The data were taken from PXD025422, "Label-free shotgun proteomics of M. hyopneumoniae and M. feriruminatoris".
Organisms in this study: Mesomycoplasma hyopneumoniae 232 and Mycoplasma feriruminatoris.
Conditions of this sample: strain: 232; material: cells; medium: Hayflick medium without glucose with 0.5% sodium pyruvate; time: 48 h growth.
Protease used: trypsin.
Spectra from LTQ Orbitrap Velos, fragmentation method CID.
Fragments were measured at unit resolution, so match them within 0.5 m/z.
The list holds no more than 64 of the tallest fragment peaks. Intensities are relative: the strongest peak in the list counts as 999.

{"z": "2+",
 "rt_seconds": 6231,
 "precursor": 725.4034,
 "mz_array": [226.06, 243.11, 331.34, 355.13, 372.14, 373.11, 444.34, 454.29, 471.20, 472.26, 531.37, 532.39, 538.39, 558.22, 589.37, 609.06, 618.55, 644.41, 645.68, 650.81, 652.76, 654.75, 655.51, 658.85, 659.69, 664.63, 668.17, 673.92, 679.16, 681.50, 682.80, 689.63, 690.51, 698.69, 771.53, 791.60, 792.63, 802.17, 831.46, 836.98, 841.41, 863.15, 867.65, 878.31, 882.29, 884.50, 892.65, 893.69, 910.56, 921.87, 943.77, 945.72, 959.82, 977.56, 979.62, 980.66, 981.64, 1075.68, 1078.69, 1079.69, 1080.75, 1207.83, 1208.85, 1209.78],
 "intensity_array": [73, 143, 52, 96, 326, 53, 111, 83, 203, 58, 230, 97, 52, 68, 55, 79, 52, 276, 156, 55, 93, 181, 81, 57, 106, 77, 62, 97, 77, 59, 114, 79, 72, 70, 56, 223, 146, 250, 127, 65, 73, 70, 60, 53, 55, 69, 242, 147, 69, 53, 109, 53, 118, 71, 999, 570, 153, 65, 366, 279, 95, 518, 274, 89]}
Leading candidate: NQEVSTFLSLLAK
Conf.: 0.99
Modified residues: none; Explained intensity: 62%; Backbone bonds with an ion: 9 of 12; Protein: Uncharacterized protein (mhp385, Q600R9); Peptide ends: one end was not made by the enzyme
Fragment matches:
ion	m/z
b_2-NH3	226.06
b_2	243.11
y_3	331.34
b_3-NH3	355.13
b_3	372.14
b_3 isotope	373.11
y_4	444.34
b_4-NH3	454.29
b_4	471.20
b_4 isotope	472.26
y_5	531.37
y_5 isotope	532.39
b_5	558.22
y_6	644.41
y_7	791.60
y_7 isotope	792.63
y_8	892.65
y_8 isotope	893.69
y_9	979.62
y_9 isotope	980.66
y_10	1078.69
y_10 isotope	1079.69
y_11	1207.83
y_11 isotope	1208.85